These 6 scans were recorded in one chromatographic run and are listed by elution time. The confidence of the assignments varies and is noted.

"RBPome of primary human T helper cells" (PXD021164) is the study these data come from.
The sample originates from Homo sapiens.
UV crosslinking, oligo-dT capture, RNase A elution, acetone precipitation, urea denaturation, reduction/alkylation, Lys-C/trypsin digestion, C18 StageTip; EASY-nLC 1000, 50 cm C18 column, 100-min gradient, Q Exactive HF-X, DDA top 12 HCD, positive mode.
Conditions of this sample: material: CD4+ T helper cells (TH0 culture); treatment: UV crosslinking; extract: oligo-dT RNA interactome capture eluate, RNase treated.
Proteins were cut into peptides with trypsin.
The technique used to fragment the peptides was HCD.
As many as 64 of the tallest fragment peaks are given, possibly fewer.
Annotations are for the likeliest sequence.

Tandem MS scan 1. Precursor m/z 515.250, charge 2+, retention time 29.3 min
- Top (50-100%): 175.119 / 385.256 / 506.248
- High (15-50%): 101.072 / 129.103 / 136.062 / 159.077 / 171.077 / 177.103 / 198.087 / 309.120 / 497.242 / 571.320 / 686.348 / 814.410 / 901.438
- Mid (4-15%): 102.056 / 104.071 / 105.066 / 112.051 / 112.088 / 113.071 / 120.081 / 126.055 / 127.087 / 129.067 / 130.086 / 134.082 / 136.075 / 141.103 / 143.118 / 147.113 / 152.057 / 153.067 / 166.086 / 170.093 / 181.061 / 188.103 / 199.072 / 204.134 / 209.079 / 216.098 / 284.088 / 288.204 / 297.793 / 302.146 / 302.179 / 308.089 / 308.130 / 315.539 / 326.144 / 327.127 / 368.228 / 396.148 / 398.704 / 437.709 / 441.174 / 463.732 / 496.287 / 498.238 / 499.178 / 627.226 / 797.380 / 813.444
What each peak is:
175.119	y1
288.204	y2
385.256	y3
571.320	y4
686.348	y5
814.410	y6
901.438	y7
216.098	b2
368.228	y3-NH3
797.380	y6-NH3
398.704	y6-H2O 2+
198.087	b2-H2O
199.072	b2-NH3
326.144	b3-H2O
327.127	b3-NH3
441.174	b4-H2O
101.072	a1
188.103	a2
506.248	p-H2O 2+
112.088	imm(R-NH3)
Peptide matches:
- QSQDE(+57.02)PLR: more likely than not, 70%

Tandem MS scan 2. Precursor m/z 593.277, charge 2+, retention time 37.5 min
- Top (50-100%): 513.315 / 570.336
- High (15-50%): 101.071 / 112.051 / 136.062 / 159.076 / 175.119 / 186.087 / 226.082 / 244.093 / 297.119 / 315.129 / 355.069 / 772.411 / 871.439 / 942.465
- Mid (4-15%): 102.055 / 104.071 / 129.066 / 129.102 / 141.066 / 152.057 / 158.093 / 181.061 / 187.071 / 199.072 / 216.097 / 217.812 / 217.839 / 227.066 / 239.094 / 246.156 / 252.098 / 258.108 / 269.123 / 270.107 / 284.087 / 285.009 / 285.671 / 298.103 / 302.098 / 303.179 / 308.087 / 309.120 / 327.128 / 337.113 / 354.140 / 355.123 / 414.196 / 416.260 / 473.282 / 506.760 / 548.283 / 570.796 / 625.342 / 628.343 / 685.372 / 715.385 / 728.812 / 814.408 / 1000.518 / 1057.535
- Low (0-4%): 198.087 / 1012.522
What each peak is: no ion series assigned
Peptide matches: unidentified

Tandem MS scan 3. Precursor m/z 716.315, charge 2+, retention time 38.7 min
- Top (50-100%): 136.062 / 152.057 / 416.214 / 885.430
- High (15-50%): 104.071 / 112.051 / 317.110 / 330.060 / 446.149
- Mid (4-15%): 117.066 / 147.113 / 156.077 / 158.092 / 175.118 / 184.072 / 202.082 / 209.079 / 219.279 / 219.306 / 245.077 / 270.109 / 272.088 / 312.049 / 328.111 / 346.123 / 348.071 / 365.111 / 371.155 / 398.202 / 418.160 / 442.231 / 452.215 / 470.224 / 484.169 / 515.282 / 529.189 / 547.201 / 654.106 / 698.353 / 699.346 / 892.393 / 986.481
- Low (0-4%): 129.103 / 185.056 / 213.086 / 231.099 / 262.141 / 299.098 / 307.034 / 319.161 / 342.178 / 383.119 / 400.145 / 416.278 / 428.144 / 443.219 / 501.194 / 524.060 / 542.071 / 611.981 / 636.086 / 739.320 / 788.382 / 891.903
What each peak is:
147.113	y1
262.141	y2
319.161	y3
416.214	y4
515.282	y5
788.382	y8
885.430	y9
443.219	y9 2+
986.481	y10
202.082	b2
317.110	b3
446.149	b4
547.201	b5
129.103	y1-H2O
398.202	y4-H2O
184.072	b2-H2O
299.098	b3-H2O
428.144	b4-H2O
529.189	b5-H2O
117.066	a1
418.160	a4
213.086	ET-H2O internal
231.099	ET internal
245.077	DE internal
270.109	PGD internal
328.111	DET-H2O internal
346.123	DET internal
371.155	PGSE internal
470.224	PGSEV internal
Peptide matches:
- (+57.02)-SGDETPGSEVPGDK: more likely than not, 70%

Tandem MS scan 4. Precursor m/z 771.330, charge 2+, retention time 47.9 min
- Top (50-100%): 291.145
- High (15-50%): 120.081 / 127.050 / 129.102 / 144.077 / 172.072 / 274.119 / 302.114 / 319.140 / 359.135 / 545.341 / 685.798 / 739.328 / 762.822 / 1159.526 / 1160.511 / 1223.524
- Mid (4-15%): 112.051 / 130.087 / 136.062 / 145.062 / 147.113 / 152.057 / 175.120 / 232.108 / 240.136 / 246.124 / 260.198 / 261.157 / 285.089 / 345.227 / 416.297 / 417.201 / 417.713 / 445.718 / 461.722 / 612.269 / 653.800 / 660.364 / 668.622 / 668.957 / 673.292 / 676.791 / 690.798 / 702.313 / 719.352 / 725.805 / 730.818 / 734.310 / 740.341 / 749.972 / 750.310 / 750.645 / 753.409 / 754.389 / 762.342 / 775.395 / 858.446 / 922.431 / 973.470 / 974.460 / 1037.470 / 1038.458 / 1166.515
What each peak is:
147.113	y1
260.198	y2
416.297	y3
545.341	y4
660.364	y5
775.395	y6
922.431	y7
461.722	y7 2+
1037.470	y8
1166.515	y9
1223.524	y10
612.269	y10 2+
685.798	y11 2+
172.072	b1
319.140	b2
129.102	y1-H2O
130.087	y1-NH3
1159.526	y10-CH4SO
653.800	y11-CH4SO 2+
676.791	y11-H2O 2+
302.114	b2-NH3
359.135	b3-NH3
144.077	a1
291.145	a2
739.328	p-CH4SO 2+
762.822	p-NH3 2+
120.081	imm(F)
Peptide matches:
- (+57.02)-NFGEDM(+15.99)DDERLK: highly likely, 85%
Mods: carbamidomethylation on the N-terminus and oxidation on M6
Theoretical neutral mass: 1540.6464 Da
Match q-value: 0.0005

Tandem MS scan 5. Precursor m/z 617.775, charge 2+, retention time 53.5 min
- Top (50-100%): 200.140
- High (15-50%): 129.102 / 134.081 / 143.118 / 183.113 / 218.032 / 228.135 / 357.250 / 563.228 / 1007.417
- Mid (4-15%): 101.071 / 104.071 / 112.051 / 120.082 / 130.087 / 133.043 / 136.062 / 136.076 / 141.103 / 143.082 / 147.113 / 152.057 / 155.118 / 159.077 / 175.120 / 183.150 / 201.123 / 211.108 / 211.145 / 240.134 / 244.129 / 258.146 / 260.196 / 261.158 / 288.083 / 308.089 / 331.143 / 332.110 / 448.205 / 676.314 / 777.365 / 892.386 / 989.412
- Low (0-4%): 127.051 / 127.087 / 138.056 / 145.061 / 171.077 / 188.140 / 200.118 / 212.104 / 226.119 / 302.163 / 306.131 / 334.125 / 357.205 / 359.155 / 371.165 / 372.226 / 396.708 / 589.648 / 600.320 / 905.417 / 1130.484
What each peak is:
147.113	y1
448.205	y3
563.228	y4
676.314	y5
777.365	y6
892.386	y7
1007.417	y8
228.135	b2
129.102	y1-H2O
130.087	y1-NH3
258.146	y2-H2O
989.412	y8-H2O
211.108	b2-NH3
200.140	a2
288.083	DD(+57.02) internal
332.110	DDT internal
Peptide matches:
- NLDDTIDD(+57.02)EK: more likely than not, 65%
- NLDDTIDDE(+57.02)K: less likely, 5%

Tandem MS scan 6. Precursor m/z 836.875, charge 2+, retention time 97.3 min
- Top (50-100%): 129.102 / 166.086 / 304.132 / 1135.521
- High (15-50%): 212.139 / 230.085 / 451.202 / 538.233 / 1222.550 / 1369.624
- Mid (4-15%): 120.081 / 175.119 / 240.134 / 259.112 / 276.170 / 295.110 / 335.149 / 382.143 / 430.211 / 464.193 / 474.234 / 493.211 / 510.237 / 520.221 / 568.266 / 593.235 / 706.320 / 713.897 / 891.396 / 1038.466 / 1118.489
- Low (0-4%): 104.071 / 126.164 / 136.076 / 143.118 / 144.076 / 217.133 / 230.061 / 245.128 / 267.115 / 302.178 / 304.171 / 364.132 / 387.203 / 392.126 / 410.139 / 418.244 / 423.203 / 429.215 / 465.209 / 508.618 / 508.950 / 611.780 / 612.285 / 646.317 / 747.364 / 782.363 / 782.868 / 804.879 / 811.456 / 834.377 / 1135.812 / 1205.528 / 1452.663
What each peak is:
175.119	y1
335.149	y2
464.193	y3
593.235	y4
706.320	y5
834.377	y6
891.396	y7
1038.466	y8
1135.521	y9
568.266	y9 2+
1222.550	y10
611.780	y10 2+
1369.624	y11
304.132	b2
451.202	b3
538.233	b4
1118.489	y9-NH3
1205.528	y10-NH3
1452.663	y12-CH4SO
240.134	b2-CH4SO
387.203	b3-CH4SO
474.234	b4-CH4SO
520.221	b4-H2O
129.102	a1
423.203	a3
510.237	a4
804.879	p-CH4SO 2+
217.133	PF-CO internal
245.128	PF internal
267.115	M(+15.99)F-CO internal
295.110	M(+15.99)F internal
364.132	M(+15.99)FS-H2O internal
382.143	M(+15.99)FS internal
430.211	PFGQ internal
120.081	imm(F)
612.285	y10 2+ 13C
Peptide matches:
- (+57.02)-VM(+15.99)FSPFGQIEEC(+57.02)R: highly likely, 90%
Mods: carbamidomethylation on the N-terminus, oxidation on M2 and carbamidomethylation on C12
Theoretical neutral mass: 1671.7385 Da
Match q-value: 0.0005